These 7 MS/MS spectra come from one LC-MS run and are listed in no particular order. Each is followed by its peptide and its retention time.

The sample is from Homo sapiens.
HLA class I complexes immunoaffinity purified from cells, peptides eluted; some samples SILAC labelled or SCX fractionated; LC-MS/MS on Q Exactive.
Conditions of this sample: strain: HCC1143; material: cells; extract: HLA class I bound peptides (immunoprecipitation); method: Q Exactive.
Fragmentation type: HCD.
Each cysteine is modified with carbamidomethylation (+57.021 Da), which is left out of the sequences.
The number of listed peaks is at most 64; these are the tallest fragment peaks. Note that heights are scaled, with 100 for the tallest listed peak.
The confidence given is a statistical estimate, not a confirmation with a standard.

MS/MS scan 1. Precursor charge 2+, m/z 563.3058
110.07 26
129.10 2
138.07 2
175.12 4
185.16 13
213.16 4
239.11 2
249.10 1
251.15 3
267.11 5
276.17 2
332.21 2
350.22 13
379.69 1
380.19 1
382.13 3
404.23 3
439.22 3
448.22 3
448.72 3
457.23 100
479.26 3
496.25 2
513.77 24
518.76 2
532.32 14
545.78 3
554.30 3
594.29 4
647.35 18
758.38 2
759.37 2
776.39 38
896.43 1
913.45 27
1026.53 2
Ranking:
* VLHEDKQTR (high, 99%)
Assignments: 110.07 Imm-H, 175.12 y1, 185.16 a2, 213.16 b2, 239.11 HE-CO internal, 249.10 HE-H2O internal, 251.15 LH internal, 267.11 HE internal, 276.17 y2, 332.21 b3-H2O, 350.22 b3, 379.69 y6-H2O(2+), 380.19 LHE internal, 382.13 HED internal, 404.23 y3, 448.22 y7-H2O(2+), 448.72 y7-NH3(2+), 457.23 y7(2+), 479.26 b4, 513.77 y8(2+), 532.32 y4, 554.30 p-H2O(2+), 594.29 b5, 647.35 y5, 758.38 y6-H2O, 759.37 y6-NH3, 776.39 y6, 896.43 y7-NH3, 913.45 y7, 1026.53 y8
Eluted at 21.2 min

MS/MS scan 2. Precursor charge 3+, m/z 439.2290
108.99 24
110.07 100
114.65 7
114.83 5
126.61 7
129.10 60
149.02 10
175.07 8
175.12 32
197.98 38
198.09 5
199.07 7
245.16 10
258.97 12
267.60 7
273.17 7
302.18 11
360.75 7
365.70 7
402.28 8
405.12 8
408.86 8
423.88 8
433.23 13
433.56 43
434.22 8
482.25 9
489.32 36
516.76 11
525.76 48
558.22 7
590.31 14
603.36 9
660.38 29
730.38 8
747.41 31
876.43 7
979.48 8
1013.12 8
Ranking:
* HKSSESGNSVKR (high, 98%)
Assignments: 110.07 Imm-H, 175.07 SS internal, 175.12 y1, 245.16 y4(2+), 302.18 y5(2+), 402.28 y3, 433.23 p-H2O(3+), 433.56 p-NH3(3+), 482.25 y9(2+), 489.32 y4, 516.76 y10-H2O(2+), 525.76 y10(2+), 603.36 y5, 660.38 y6, 730.38 y7-NH3, 747.41 y7
Eluted at 9.4 min

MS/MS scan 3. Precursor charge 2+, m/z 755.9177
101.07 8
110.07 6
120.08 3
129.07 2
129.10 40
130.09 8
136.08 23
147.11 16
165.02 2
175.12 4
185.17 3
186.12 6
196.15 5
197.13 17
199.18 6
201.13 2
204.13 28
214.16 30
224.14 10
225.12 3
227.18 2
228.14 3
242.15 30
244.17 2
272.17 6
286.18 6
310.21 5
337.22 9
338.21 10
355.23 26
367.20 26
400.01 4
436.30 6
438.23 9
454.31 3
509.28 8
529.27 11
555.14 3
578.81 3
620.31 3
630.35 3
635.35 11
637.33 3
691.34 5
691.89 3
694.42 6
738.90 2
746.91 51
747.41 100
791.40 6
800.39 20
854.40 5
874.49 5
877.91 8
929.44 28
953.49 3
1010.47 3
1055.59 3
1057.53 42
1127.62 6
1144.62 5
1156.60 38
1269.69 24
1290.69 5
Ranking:
* QLIVKEYQAAYGK (high, 99%)
Assignments: 101.07 a1, 129.10 y1-H2O, 130.09 y1-NH3, 136.08 Imm-Y, 147.11 y1, 186.12 y2-H2O, 199.18 LI-CO internal, 204.13 y2, 214.16 a2, 224.14 b2-H2O, 225.12 b2-NH3, 227.18 LI internal, 242.15 b2, 337.22 b3-H2O, 338.21 b3-NH3, 355.23 b3, 367.20 y3, 436.30 b4-H2O, 438.23 y4, 454.31 b4, 509.28 y5, 529.27 y9(2+), 578.81 y10(2+), 620.31 y6-NH3, 635.35 y11(2+), 637.33 y6, 691.89 y12(2+), 694.42 b6-NH3, 746.91 p-H2O(2+), 747.41 p-NH3(2+), 800.39 y7, 874.49 b7, 929.44 y8, 1055.59 b9-H2O, 1057.53 y9, 1127.62 b10-NH3, 1144.62 b10, 1156.60 y10, 1269.69 y11, 1290.69 b11-NH3
Eluted at 105.5 min

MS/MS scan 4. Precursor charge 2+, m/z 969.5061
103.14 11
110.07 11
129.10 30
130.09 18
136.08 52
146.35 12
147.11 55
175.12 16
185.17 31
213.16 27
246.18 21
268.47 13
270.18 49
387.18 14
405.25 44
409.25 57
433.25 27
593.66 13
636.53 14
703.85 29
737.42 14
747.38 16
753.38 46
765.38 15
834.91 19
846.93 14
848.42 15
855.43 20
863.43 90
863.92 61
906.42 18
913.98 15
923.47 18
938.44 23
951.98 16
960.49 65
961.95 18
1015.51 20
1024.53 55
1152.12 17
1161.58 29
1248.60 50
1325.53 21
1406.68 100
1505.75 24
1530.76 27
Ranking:
* IVGYVGTSHTGEASGIYVK (high, 99%)
Assignments: 110.07 Imm-H, 129.10 y1-H2O, 130.09 y1-NH3, 136.08 Imm-Y, 147.11 y1, 185.17 a2, 213.16 b2, 246.18 y2, 270.18 b3, 405.25 a4, 409.25 y3, 433.25 b4, 703.85 y14(2+), 737.42 y7, 753.38 y15(2+), 765.38 b16(2+), 834.91 y16(2+), 846.93 b17(2+), 863.43 y17(2+), 923.47 y9, 960.49 p-H2O(2+), 1015.51 b10, 1024.53 y10, 1161.58 y11, 1248.60 y12, 1406.68 y14, 1505.75 y15
Eluted at 120.9 min

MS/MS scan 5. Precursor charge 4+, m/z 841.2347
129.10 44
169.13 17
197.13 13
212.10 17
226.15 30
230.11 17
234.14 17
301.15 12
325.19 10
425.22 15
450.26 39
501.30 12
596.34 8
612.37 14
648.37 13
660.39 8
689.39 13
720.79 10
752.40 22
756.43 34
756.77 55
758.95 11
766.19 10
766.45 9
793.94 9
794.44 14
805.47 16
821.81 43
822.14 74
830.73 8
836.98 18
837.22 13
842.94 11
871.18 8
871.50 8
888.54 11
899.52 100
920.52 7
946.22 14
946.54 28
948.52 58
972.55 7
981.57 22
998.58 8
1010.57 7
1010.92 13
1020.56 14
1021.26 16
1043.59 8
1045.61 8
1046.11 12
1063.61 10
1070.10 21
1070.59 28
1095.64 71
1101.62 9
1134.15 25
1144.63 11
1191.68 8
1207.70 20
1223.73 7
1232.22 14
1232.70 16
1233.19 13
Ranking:
* ASAAPKPEPVPVQKGEPKEVVKPVPITSPAVSK (high, 99%)
Assignments: 129.10 y1-H2O, 169.13 PV-CO internal, 197.13 PV internal, 212.10 b3-H2O, 226.15 PK internal, 230.11 b3, 234.14 y2, 301.15 b4, 325.19 PVQ internal, 425.22 b9(2+), 450.26 y9(2+), 501.30 y5, 612.37 y12(2+), 648.37 PKPEPV internal, 689.39 y7, 752.40 b8, 756.43 b22(3+), 756.77 b22(3+) isotope, 793.94 b16(2+), 794.44 b16(2+) isotope, 805.47 y23(3+), 821.81 b24(3+), 822.14 b24(3+) isotope, 836.98 p-NH3(4+), 888.54 y17(2+), 899.52 y9, 920.52 a10, 946.22 y27(3+), 948.52 b10, 981.57 y19(2+), 998.58 y10, 1010.57 b30(3+), 1020.56 b20(2+), 1021.26 y29(3+), 1043.59 b31(3+), 1045.61 y20(2+), 1046.11 y20(2+) isotope, 1070.10 b21(2+), 1095.64 y11, 1134.15 b22(2+), 1144.63 b12, 1207.70 y23(2+), 1223.73 y12, 1232.22 b24(2+)
Eluted at 126.0 min

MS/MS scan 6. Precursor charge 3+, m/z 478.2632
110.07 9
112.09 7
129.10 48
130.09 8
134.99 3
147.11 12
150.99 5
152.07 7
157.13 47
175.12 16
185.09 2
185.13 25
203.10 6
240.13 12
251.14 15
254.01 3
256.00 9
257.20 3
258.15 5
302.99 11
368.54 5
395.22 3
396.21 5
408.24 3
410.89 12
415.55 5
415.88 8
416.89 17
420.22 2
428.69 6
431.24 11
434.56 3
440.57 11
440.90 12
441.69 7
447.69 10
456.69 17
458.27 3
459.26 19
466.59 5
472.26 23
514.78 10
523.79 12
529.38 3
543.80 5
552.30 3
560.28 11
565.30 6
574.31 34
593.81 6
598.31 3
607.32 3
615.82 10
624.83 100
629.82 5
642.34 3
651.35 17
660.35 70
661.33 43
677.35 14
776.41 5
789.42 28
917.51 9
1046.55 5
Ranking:
* LATTEKKTEQQR (high, 99%)
Assignments: 112.09 Imm-R-NH3, 157.13 a2, 175.12 y1, 185.09 TT-H2O internal, 185.13 b2, 203.10 TT internal, 240.13 EK-H2O internal, 257.20 KK internal, 258.15 EK internal, 395.22 y6(2+), 416.89 y10(3+), 431.24 y3, 440.57 y11(3+), 440.90 y11(3+) isotope, 459.26 y7(2+), 472.26 p-H2O(3+), 514.78 y8-H2O(2+), 523.79 y8(2+), 560.28 y4, 565.30 y9-H2O(2+), 574.31 y9(2+), 615.82 y10-H2O(2+), 624.83 y10(2+), 651.35 y11-H2O(2+), 660.35 y11(2+), 661.33 y5, 789.42 y6, 917.51 y7, 1046.55 y8
Eluted at 22.2 min

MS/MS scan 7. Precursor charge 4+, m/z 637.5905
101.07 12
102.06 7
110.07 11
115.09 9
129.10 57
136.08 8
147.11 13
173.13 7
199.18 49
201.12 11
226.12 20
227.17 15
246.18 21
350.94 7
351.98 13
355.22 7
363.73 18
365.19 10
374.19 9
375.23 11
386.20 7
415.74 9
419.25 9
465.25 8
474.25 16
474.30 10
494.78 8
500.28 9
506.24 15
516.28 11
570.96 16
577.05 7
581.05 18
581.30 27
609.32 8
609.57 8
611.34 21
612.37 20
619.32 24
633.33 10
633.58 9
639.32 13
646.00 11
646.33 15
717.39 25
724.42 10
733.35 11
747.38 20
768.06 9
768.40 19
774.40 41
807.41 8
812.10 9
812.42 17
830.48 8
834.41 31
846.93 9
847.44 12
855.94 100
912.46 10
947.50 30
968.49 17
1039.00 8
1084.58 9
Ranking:
* IIKEQPQPSGKQESGSEIHVEVK (high, 99%)
Assignments: 101.07 Imm-Q, 102.06 Imm-E, 110.07 Imm-H, 129.10 y1-H2O, 147.11 y1, 199.18 a2, 226.12 QP internal, 227.17 b2, 246.18 y2, 355.22 b6(2+), 375.23 y3, 386.20 KEQ internal, 419.25 b7(2+), 465.25 HVEV internal, 570.96 y16(3+), 581.05 y21(4+), 581.30 y21(4+) isotope, 609.32 y22(4+), 609.57 y22(4+) isotope, 611.34 y5, 612.37 b5, 633.33 p-NH3(4+), 633.58 p-NH3(4+) isotope, 646.00 y18(3+), 646.33 b18(3+), 768.06 b21(3+), 768.40 b21(3+) isotope, 774.40 y21(3+), 807.41 y15(2+), 812.10 y22(3+), 812.42 y22(3+) isotope, 846.93 y16-H2O(2+), 847.44 y16-NH3(2+), 855.94 y16(2+), 912.46 b17(2+), 968.49 y18(2+)
Eluted at 82.3 min